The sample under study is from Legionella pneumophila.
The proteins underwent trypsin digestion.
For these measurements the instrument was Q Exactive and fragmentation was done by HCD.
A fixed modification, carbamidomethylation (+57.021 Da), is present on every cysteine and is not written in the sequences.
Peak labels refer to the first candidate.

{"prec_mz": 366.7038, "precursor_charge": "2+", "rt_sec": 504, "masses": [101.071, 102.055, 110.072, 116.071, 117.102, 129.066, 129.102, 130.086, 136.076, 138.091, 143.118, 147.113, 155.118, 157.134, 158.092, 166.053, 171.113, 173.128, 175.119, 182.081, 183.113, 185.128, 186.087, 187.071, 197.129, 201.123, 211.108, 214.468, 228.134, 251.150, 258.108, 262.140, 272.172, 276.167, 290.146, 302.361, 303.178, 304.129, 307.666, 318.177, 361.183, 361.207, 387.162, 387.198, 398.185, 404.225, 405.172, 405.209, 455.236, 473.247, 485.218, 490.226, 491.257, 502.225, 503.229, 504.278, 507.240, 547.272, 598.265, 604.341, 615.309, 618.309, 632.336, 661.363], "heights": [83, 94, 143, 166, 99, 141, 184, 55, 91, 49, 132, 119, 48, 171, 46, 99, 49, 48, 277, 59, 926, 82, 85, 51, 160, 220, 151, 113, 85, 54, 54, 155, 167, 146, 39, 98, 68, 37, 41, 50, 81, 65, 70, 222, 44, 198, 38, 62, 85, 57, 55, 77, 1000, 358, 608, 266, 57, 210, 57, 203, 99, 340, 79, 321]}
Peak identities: a(2) at 101.071 | b(2) at 129.066 | y(1)-NH3 at 158.092 | y(1) at 175.119 | y(2) at 303.178 | y(3)-NH3 at 387.198 | y(3) at 404.225 | y(4)-H2O at 473.247 | y(4) at 491.257 | y(5) at 604.341 | y(6) at 661.363
Peptide: AGLSTQR
Reliability: almost certain, 99%
Formula: C29H53N11O11 | Precursor error: +0.6 ppm | Share of listed intensity explained: 27% | Cleavages seen: 6 of 6 | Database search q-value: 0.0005 | Precursor neutral mass: 731.393 Da | Cleavage: one end was not made by the enzyme